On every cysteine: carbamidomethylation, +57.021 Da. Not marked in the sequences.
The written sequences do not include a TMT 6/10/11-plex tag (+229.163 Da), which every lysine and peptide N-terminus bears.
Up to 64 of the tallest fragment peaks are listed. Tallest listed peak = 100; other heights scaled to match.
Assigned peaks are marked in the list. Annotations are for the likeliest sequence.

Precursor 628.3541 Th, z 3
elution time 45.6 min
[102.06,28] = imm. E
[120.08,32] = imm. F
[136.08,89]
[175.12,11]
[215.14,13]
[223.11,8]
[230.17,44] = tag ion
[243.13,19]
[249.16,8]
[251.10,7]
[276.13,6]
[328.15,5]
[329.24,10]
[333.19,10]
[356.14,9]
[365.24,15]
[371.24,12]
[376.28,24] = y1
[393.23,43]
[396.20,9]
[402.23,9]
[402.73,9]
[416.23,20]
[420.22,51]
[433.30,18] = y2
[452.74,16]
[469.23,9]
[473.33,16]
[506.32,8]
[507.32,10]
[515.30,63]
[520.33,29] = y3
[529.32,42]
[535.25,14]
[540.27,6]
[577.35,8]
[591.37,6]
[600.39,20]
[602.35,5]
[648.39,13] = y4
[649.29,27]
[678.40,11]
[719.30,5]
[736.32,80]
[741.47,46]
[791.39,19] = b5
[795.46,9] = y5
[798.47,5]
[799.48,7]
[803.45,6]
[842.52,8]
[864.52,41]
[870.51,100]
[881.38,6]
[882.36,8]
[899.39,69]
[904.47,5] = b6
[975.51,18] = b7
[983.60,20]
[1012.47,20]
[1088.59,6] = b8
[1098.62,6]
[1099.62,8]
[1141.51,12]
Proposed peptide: GFNENLALFQSGK
Posterior probability: 0.90
Formula: C80[13C]8H137N19[15N]2O24
Intensity explained: 19%
Measured neutral mass: 1882.040 Da
Termini: one end was not made by the enzyme

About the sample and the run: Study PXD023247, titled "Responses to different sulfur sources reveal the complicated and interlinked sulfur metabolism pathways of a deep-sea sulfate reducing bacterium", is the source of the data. The sample under study is from Oceanidesulfovibrio marinus. Sample details: run type: fraction series; strain: CS1; material: cells. Protease used: trypsin. Recorded with HCD fragmentation (instrument: Q Exactive Plus).